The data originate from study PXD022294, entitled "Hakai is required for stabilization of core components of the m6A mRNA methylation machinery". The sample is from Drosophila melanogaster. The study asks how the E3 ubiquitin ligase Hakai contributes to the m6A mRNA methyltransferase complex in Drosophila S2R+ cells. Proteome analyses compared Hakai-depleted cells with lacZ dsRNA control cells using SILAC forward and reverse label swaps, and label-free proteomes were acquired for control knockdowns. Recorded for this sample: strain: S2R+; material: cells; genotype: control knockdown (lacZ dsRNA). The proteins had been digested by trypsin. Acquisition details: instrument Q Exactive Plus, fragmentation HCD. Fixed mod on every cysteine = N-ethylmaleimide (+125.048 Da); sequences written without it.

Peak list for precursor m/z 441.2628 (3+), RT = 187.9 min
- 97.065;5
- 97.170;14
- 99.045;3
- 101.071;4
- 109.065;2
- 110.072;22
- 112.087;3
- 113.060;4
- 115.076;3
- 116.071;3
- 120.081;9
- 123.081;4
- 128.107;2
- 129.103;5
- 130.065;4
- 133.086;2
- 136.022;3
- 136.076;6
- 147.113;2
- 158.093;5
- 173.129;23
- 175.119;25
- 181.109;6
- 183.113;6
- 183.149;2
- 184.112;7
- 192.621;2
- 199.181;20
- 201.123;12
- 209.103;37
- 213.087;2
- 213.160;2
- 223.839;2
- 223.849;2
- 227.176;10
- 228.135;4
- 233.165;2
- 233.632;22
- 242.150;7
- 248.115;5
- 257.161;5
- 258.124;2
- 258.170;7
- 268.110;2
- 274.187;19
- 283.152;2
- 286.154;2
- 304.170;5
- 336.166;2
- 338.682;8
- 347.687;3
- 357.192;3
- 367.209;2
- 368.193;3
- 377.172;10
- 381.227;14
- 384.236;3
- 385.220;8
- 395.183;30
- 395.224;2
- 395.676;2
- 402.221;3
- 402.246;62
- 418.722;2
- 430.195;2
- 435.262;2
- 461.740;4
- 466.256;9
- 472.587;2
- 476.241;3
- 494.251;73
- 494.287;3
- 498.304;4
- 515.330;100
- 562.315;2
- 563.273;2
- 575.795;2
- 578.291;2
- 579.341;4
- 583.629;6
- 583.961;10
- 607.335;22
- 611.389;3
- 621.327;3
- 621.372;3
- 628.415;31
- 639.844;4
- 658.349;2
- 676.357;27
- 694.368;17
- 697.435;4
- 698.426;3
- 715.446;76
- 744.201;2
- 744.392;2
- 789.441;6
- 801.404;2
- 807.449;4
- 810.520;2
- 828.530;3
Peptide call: HAWVLSLLQVR
Confidence in the match: 0.99
Next best: none close
Modifications: none
Molecular formula: C62H100N18O14
Precursor error: -0.1 ppm
Matched intensity: 79%
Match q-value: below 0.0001
Source protein: Dynactin subunit 1 (DCTN1-p150, P13496)
Location: 1184-1194
Organism: Drosophila melanogaster
Order not fixed by the main ion series: H1-A2
Peak labels:
101.071,imm(Q)
110.072,imm(H)
112.087,imm(R-NH3)
158.093,y(1)-NH3+
173.129,internal-LS-CO
175.119,y(1)+
181.109,a(2)+
183.113,internal-LS-H2O
199.181,internal-LL-CO
201.123,internal-LS
209.103,b(2)+
213.160,internal-VL
227.176,internal-LL
228.135,internal-QV
242.150,internal-LQ
257.161,y(2)-NH3+
258.124,internal-AW
258.170,y(4)++
274.187,y(2)+
286.154,internal-WV
304.170,b(5)++
338.682,b(6)-H2O++
347.687,b(6)++
357.192,internal-AWV
377.172,b(3)-H2O+
384.236,y(3)-H2O+
385.220,y(3)-NH3+
395.183,b(3)+
395.224,b(7)-H2O++
402.246,y(3)+
435.262,prec-H2O+++
466.256,a(4)+
476.241,b(4)-H2O+
494.251,b(4)+
498.304,y(4)-NH3+
515.330,y(4)+
579.341,a(5)+
607.335,b(5)+
611.389,y(5)-NH3+
628.415,y(5)+
676.357,b(6)-H2O+
694.368,b(6)+
697.435,y(6)-H2O+
698.426,y(6)-NH3+
715.446,y(6)+
789.441,b(7)-H2O+
807.449,b(7)+
810.520,y(7)-H2O+
828.530,y(7)+